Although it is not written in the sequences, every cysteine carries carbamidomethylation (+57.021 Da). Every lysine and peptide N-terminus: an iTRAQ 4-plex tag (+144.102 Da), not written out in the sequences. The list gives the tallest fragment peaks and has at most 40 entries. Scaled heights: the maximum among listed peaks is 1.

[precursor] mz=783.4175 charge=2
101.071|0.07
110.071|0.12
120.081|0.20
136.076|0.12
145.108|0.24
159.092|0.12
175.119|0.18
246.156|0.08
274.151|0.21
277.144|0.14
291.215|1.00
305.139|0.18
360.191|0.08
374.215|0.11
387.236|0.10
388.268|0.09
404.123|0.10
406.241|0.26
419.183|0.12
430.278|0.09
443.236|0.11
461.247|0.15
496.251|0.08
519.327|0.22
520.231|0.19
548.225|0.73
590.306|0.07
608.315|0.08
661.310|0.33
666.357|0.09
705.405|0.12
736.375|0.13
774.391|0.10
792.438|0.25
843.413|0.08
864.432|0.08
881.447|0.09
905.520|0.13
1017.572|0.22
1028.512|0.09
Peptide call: CNEIISWLDK (99%)
Modifications: only the fixed ones
Monoisotopic mass: 1564.8163 Da
Bond coverage: 9 of 9
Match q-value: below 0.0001
Species: Mus musculus
Precursor neutral mass: 1564.820 Da
Annotation:
mz,ion
291.22,y1
406.24,y2
519.33,y3
705.41,y4
792.44,y5
905.52,y6
305.14,b1
419.18,b2
548.23,b3
661.31,b4
774.39,b5
843.41,b6-H2O
277.14,a1
520.23,a3
159.09,imm(W)
145.11,intact tag

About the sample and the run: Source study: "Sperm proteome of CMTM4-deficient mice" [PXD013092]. The sample was prepared from Mus musculus. Experimental condition: material: sperm; itraq mix: Cmtm4 knockout and wild type. Cleaved with trypsin. Spectra from Q Exactive.